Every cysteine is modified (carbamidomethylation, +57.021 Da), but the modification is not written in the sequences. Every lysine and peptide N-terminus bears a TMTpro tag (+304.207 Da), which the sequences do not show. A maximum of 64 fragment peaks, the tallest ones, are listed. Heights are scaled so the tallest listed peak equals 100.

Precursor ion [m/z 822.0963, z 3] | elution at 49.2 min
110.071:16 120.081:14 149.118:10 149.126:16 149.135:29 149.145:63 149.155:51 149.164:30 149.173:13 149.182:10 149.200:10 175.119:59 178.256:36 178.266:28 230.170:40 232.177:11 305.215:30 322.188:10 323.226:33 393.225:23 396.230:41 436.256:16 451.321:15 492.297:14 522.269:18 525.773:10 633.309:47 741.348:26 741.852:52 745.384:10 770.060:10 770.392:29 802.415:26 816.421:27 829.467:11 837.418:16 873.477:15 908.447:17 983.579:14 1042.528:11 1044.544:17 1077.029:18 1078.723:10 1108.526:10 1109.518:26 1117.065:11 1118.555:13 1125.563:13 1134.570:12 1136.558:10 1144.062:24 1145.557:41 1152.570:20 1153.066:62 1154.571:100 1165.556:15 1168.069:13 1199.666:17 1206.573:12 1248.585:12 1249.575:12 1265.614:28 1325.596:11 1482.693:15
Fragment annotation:
* 175.119 = y1 +R
* 322.188 = y2 +F
* 393.225 = y3 +A
* 522.269 = y4 +E
* 396.230 = y6++ +IR
* 1265.614 = y10
* 633.309 = y10++
* 741.348 = y12++ +TD
* 436.256 = b1 +M
* 983.579 = b3 +KD
* 492.297 = b3++
* 1199.666 = b5 +TD
* 837.418 = b9++
* 1248.585 = y10-NH3
* 816.421 = precursor-NH3+++
* 120.081 = imm(F)
* 305.215 = intact tag
Sequences that fit:
1) MKDTDSEEEIREAFR - 0.99
PTMs: only the fixed ones; Molecular formula: C92[13C]14H172N24[15N]4O36S; Monoisotopic mass: 2463.2561 Da; Stretches of unproven order: K2-D3, T4-D5, S6-E9, I10-R11

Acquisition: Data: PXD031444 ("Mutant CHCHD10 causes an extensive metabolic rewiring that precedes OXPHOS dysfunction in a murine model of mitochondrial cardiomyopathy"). The origin of the sample is Mus musculus. Sample details: material: heart. Digested with trypsin. Instrument and fragmentation method: Orbitrap Fusion Lumos, HCD.